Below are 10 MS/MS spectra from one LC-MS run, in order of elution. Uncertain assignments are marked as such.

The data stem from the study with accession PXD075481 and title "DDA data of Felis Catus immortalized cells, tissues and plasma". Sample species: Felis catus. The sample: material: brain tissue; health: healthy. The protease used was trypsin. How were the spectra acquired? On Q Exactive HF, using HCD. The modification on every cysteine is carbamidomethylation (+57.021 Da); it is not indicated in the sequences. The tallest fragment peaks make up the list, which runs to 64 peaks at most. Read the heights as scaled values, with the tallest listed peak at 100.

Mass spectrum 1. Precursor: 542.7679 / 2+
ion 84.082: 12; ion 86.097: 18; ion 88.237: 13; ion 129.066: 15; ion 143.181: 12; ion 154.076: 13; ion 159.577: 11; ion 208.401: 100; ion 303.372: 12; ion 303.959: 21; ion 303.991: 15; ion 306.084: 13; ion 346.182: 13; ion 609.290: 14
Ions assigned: 346.18 = y3+ +NGR; 86.10 = immonium L/I
Candidates:
  QCLVTHNGR (45%)

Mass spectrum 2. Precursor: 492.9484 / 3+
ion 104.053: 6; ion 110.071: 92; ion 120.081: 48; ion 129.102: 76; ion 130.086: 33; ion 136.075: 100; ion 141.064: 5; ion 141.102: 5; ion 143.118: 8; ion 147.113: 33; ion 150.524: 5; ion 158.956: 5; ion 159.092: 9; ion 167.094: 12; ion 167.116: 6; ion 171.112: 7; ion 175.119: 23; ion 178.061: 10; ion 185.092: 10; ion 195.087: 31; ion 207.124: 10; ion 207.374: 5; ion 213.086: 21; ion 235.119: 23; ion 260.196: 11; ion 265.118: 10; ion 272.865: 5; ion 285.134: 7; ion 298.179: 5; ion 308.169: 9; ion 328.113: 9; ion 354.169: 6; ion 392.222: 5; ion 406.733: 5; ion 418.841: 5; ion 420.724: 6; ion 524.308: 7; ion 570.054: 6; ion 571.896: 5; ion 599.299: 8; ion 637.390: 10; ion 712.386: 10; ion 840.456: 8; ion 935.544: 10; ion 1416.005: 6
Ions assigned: 147.11 = y1+ +K; 260.20 = y2+ +L; 524.31 = y4+ +TY; 637.39 = y5+ +I; 935.54 = y8+ +GLQ; 171.11 = b2+ +IG; 308.17 = b3+ +H; 599.30 = b6+ +PHG; 712.39 = b7+ +L; 840.46 = b8+ +Q; 420.72 = b8++; 129.10 = y1-H2O+; 130.09 = y1-NH3+; 143.12 = a2+; 167.09 = internal GH-CO; 195.09 = internal GH; 207.12 = internal HP-CO; 235.12 = internal HP; 265.12 = internal TY; 110.07 = immonium H; 136.08 = immonium Y
Candidates:
  IGHPHGLQITYLK (99%)

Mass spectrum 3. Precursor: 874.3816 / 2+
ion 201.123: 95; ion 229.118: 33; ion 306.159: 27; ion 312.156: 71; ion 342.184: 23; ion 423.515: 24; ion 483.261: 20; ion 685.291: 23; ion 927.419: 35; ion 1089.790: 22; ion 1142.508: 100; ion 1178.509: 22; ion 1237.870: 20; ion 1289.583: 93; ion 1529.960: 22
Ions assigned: 306.16 = y2+ +MR; 685.29 = y5+ +YSE; 927.42 = y7+ +LE; 1142.51 = y9+ +SQ; 1289.58 = y10+ +F; 229.12 = b2+ +DL; 312.16 = b3-H2O+; 201.12 = a2+
Candidates:
  DLTEFSQLEYSEMR (90%)

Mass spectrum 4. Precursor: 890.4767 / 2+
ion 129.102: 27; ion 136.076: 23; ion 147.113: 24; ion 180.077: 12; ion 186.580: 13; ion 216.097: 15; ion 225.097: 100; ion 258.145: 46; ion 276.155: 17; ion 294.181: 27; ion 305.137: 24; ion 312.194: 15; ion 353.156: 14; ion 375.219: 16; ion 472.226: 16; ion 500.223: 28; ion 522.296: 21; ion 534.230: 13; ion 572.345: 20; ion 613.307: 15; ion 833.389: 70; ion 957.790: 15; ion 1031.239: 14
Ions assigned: no assignments
Candidates: none found

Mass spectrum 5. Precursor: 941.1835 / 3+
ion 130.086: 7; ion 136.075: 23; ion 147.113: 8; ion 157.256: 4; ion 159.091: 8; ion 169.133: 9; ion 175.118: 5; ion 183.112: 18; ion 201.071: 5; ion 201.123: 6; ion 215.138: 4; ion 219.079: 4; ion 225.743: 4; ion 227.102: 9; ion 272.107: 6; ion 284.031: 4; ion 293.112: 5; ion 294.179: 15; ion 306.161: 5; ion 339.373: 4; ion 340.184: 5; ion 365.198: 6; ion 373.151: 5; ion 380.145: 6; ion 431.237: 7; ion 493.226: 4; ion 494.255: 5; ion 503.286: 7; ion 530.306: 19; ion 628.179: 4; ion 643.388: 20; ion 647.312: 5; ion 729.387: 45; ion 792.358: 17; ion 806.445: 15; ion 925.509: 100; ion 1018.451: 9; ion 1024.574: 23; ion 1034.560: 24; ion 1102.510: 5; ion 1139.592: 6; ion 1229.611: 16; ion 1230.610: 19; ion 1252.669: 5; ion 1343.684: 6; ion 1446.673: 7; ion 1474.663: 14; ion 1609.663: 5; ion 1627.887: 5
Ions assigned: 175.12 = y1+ +R; 503.29 = y4+ +IQS; 729.39 = y6+ +PE; 365.20 = y6++; 925.51 = y8+ +PV; 1024.57 = y9+ +V; 1139.59 = y10+ +D; 1252.67 = y11+ +I; 1627.89 = y14+ +VIY; 201.12 = b2+ +VT; 183.11 = b2-H2O+; 227.10 = internal PE; 293.11 = internal EY; 294.18 = internal PVP; 340.18 = internal PEI; 380.15 = internal SEY; 431.24 = internal PPHV; 493.23 = internal SEYL; 530.31 = internal PPHVV; 643.39 = internal PPHVVI; 136.08 = immonium Y
Candidates:
  VTASEYLPPHVVIYIDVPVPEIQSR (90%)

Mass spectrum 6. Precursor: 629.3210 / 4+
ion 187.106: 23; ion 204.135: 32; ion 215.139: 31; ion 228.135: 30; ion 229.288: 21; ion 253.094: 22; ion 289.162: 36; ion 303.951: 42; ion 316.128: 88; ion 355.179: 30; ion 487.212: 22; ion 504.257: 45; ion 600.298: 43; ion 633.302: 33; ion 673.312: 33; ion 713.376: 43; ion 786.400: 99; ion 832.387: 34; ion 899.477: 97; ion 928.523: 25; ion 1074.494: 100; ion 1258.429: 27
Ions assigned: 204.14 = y2+ +GK; 504.26 = y4+ +HY; 633.30 = y5+ +E; 832.39 = y7+ +AQ; 1074.49 = y9+ +NQ; 187.11 = b2+ +SV; 673.31 = b7+; 786.40 = b8+ +L; 899.48 = b9+ +I; 228.14 = internal LN; 316.13 = internal WE
Candidates:
  SVGGKEDLIWELLNQAQEHYGK (90%)

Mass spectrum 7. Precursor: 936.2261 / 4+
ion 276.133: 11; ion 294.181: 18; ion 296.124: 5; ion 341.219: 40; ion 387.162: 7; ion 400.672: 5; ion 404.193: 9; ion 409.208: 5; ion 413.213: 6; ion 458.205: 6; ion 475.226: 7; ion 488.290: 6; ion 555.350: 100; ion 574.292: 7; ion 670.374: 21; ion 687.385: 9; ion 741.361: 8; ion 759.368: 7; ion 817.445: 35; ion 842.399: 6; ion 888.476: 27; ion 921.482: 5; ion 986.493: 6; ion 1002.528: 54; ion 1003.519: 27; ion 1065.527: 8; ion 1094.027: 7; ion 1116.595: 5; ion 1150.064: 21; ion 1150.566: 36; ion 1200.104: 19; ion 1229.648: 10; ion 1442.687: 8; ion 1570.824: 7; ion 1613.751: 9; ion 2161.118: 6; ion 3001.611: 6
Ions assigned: no assignments
Candidates: no peptide assigned

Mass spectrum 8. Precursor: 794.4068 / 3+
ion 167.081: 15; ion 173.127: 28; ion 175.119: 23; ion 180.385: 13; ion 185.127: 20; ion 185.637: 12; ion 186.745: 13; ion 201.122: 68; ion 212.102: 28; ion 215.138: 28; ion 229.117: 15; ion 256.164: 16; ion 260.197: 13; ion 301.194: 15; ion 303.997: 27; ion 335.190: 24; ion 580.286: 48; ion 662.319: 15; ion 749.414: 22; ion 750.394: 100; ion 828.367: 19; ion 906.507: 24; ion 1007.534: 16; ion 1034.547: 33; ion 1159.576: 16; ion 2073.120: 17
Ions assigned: no assignments
Candidates: unassigned

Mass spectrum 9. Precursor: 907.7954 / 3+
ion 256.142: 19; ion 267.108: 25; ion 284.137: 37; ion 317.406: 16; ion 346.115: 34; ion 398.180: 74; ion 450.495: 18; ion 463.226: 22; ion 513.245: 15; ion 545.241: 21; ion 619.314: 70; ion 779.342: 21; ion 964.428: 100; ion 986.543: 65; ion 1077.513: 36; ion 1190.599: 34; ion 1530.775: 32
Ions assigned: no assignments
Candidates: none found

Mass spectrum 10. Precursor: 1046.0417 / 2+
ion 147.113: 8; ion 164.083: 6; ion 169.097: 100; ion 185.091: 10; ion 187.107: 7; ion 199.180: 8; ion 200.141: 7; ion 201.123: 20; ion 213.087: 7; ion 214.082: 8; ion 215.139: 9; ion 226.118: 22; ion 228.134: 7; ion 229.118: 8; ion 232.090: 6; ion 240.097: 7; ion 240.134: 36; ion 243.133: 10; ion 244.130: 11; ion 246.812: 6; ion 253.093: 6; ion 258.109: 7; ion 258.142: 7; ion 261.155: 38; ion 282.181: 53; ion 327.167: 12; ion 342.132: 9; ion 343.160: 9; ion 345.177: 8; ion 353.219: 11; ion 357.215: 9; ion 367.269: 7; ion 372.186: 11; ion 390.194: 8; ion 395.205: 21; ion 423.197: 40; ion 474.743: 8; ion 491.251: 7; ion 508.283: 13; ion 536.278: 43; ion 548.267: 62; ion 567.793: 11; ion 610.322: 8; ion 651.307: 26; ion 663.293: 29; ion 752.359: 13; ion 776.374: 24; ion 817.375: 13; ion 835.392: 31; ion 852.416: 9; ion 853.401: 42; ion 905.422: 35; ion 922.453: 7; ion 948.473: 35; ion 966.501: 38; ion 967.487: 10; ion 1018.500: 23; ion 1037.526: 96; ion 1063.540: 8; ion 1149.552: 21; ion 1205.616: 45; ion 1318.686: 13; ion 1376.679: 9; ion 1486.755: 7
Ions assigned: 147.11 = y1+ +K; 261.16 = y2+ +N; 390.19 = y3+ +E; 491.25 = y4+ +T; 258.14 = b3+ +VAS; 357.22 = b4+ +V; 1486.76 = b13+; 244.13 = y2-NH3+; 372.19 = y3-H2O+; 240.13 = b3-H2O+; 1037.53 = parent-NH3++
Candidates:
  VASVLEKLKEDCNNTENK (40%)